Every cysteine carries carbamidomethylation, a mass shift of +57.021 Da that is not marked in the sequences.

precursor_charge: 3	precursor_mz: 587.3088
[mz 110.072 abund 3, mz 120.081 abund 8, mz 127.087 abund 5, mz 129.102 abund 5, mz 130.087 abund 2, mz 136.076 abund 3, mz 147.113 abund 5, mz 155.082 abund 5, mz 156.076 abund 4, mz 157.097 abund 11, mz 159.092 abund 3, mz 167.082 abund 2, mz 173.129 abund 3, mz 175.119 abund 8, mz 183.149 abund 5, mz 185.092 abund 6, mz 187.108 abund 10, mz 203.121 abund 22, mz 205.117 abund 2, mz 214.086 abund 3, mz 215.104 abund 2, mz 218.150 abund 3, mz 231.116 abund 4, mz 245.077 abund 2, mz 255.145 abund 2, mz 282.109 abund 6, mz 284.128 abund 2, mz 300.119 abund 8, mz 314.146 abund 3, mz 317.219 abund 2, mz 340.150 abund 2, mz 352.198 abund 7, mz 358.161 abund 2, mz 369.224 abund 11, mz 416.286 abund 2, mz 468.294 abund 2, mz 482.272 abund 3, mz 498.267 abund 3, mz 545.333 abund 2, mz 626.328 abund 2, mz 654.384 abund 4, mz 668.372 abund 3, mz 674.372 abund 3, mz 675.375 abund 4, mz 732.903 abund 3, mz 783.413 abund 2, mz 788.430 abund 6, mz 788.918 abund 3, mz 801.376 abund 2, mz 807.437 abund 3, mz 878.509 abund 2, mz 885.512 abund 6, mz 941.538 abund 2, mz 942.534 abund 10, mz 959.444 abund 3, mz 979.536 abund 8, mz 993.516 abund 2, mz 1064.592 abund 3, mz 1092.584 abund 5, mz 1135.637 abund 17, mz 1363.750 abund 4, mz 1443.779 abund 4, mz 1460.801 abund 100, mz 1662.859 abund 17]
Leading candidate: PSDPIDRPVEWVPPR
Certainty: almost certain
PTMs: none; Chemical formula: C80H122N22O23; Monoisotopic mass: 1758.9053 Da; Error: -0.4 ppm; Share of listed intensity explained: 55%; Backbone bonds with an ion: 10 of 14; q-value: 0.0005; Residues the ladder does not order: I5-D6, P8-V9, E10-W11
Identified fragments: 157.097 a2, 159.092 imm. W, 167.082 b2-H2O, 175.119 y1, 185.092 b2, 255.145 y2-NH3, 282.109 b3-H2O, 300.119 b3, 352.198 y3-NH3, 369.224 y3, 468.294 y4, 482.272 internal-PIDR, 783.413 y6, 979.536 y8, 1135.637 y9, 1363.750 y11, 1443.779 y12-NH3, 1460.801 y12, 1662.859 y14

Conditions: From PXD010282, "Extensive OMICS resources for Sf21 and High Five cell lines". Organisms in this study: Spodoptera frugiperda and Trichoplusia ni. The sample: strain: Sf21; material: cells; extract: tryptic peptides, high pH reversed-phase prefractionated; method: MaxQuant Andromeda peak list, HCD FTMS. The proteins were cleaved with trypsin. The peak lists were processed by MaxQuant, which moves fragments of known charge to their 1+ m/z.